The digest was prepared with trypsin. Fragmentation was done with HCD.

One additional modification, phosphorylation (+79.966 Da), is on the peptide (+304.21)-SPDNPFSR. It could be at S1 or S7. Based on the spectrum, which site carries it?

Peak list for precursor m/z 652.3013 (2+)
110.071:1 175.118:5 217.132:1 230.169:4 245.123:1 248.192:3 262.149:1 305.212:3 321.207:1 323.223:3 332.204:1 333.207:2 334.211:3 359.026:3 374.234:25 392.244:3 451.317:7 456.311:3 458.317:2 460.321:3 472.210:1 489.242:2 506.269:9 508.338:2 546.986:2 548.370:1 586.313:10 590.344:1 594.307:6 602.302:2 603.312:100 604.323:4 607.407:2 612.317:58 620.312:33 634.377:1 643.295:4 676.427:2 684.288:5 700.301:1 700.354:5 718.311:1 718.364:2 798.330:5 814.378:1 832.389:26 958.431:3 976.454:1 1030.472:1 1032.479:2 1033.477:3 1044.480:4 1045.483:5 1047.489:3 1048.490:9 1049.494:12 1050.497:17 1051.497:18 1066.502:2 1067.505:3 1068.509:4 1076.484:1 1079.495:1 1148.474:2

The peptide is (+304.21)-S(+79.97)PDNPFSR, with the modification on S1. Checked against y4 at 506.269, y5 at 620.312 and y7 at 832.389: S1 fits, no fit for S7.

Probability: 99%
Explained peaks:
603.312	precursor-H3PO4++
620.312	y5
832.389	y7
586.313	b3-H3PO4
506.269	y4
700.354	b4-H3PO4
684.288	b3
798.330	b4
175.118	y1
643.295	precursor-H2O++
305.212	tag ion
489.242	y4-NH3
602.302	y5-H2O
718.311	y6-NH3
814.378	y7-H2O
245.123	y2-NH3
472.210	b1
262.149	y2